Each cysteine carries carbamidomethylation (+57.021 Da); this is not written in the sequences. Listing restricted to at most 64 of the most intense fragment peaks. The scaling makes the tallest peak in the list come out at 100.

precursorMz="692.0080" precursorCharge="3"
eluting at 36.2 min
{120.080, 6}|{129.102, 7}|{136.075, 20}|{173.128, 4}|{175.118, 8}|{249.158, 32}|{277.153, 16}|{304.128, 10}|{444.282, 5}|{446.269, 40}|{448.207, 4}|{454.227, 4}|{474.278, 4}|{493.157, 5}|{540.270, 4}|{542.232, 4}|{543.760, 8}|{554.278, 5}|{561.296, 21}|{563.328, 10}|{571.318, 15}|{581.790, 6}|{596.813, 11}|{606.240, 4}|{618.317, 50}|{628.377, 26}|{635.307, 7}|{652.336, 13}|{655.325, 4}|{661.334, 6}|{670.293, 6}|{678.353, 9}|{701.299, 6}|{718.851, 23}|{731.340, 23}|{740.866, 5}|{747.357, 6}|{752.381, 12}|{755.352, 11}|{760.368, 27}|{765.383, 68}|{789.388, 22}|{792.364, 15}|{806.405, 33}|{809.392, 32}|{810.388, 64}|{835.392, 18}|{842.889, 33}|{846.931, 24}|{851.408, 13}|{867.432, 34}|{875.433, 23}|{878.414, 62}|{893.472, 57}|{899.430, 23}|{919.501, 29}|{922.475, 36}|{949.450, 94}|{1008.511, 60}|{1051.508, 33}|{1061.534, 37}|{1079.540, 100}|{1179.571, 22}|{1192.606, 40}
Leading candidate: LYLTM[+15.9949]DELADKFGN[+0.9840]GTLR [almost certain]
PTMs: oxidation on M5 and deamidation on N14
Elemental formula: C91H144N22O31S
Calculated monoisotopic mass: 2073.0089 Da
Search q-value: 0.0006
From protein: assimilatory sulfite reductase (ferredoxin) (PPAR00522_LOCUS3157, A0A7S0UMK6)
Residues: 128-145
Order not shown by the fragments: L1-Y2, G15-L17
Annotation: [(1079.540, "y10"), (765.383, "y7"), (1008.511, "y9"), (893.472, "y8"), (618.317, "y6"), (1192.606, "y11"), (446.269, "y4"), (1061.534, "y10-H2O"), (867.432, "y16-CH4SO++"), (842.889, "y15++"), (249.158, "a2"), (760.368, "y14-CH4SO++"), (899.430, "y16++"), (718.851, "y13++"), (561.296, "y5"), (136.075, "imm(Y)"), (277.153, "b2"), (792.364, "y14++"), (652.336, "y12-H2O++"), (596.813, "y11++"), (175.118, "y1"), (661.334, "y12++"), (120.080, "imm(F)"), (493.157, "internal TM[+15.9949]DE"), (655.325, "b11++"), (540.270, "y10++")]

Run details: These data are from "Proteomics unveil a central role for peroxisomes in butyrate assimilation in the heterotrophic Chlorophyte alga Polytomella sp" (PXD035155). This one is from Polytomella sp. SAG 198.80. Experimental condition: strain: SAG 198.80; material: cells; medium: HAP medium with acetate (1 gC/L); time: exponential growth phase. Cleavage enzyme: trypsin. MS/MS acquired on Q Exactive HF.